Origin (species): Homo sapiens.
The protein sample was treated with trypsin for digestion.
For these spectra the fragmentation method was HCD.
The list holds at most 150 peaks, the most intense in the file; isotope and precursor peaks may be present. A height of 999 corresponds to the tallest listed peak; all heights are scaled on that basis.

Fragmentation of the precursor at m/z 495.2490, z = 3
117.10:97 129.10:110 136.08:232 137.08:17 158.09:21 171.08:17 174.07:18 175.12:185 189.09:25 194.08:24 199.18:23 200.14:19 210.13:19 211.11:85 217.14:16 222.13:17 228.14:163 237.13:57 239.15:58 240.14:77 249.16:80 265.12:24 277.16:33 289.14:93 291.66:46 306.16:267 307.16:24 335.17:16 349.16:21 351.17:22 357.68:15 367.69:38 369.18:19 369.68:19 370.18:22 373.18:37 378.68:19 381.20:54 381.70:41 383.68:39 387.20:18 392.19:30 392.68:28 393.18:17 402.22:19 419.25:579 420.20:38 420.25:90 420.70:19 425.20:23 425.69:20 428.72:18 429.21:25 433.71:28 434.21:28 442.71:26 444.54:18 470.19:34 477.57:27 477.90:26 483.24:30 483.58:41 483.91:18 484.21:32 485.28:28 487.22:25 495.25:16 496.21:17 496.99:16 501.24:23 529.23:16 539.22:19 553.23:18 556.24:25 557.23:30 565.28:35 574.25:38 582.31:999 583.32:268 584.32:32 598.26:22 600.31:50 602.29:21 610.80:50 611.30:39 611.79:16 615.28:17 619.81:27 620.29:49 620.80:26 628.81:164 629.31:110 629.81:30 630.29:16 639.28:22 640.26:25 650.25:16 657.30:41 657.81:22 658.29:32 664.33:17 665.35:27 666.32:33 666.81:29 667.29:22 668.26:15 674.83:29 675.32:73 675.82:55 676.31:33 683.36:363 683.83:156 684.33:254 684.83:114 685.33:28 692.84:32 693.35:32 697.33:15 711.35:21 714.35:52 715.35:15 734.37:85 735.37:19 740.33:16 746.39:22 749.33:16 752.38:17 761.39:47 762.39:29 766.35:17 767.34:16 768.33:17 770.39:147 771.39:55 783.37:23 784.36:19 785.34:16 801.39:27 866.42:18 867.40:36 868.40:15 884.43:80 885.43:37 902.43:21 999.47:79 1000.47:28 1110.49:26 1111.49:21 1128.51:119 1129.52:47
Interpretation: VQKEDNSTYIMR
Certainty: near certain, 99%
Modified residues: none
Formula: C62H102N18O22S
Calculated monoisotopic mass: 1482.7137 Da
Intensity explained: 69%
Order taken from the database: none
What each peak is: 582.31 (y(4)), 419.25 (y(3)), 683.36 (y(5)), 583.32 (y(4) M+1), 306.16 (y(2)), 684.33 (y(11)-H2O²⁺ M+1), 136.08 (imm Y), 175.12 (y(1)), 628.81 (y(10)²⁺), 228.14 (b(2)), 683.83 (y(11)-H2O²⁺), 770.39 (y(6)), 1128.51 (y(9)), 629.31 (y(10)²⁺ M+1), 289.14 (y(2)-NH3), 420.25 (y(3) M+1), 211.11 (b(2)-NH3), 884.43 (y(7)), 249.16 (internal YI-CO), 999.47 (y(8)), 237.13 (internal TY-CO), 714.35 (b(6)), 600.31 (b(5)), 620.29 (y(10)-NH3²⁺), 1129.52 (y(9) M+1), 291.66 (y(4)²⁺), 373.18 (internal KED), 565.28 (y(4)-NH3), 277.16 (internal YI), 584.32 (y(4) M+2), 692.84 (y(11)²⁺), 392.19 (b(7)-H2O²⁺), 629.81 (y(10)²⁺ M+2), 1000.47 (y(8) M+1), 485.28 (b(4)), 434.21 (y(7)-NH3²⁺), 392.68 (b(7)-NH3²⁺), 619.81 (y(10)-H2O²⁺), 665.35 (y(5)-H2O), 801.39 (b(7)), 1110.49 (y(9)-H2O), 620.80 (y(10)-NH3²⁺ M+1), 442.71 (b(8)-H2O²⁺), 556.24 (y(9)-NH3²⁺), 189.09 (internal ST), 487.22 (internal KEDN), 265.12 (internal TY), 307.16 (y(2) M+1), 783.37 (b(7)-H2O), 501.24 (internal QKED), 158.09 (y(1)-NH3), 1111.49 (y(9)-H2O M+1), 902.43 (b(8)), 349.16 (b(6)-NH3²⁺), 200.14 (a(2)), 784.36 (b(7)-NH3), 210.13 (y(3)²⁺), 402.22 (y(3)-NH3), 866.42 (y(7)-H2O), 171.08 (internal ST-H2O), 393.18 (b(7)-NH3²⁺ M+1), 752.38 (y(6)-H2O), 137.08 (imm Y M+1), 495.25 (precursor³⁺), 357.68 (b(6)²⁺), 715.35 (b(6) M+1)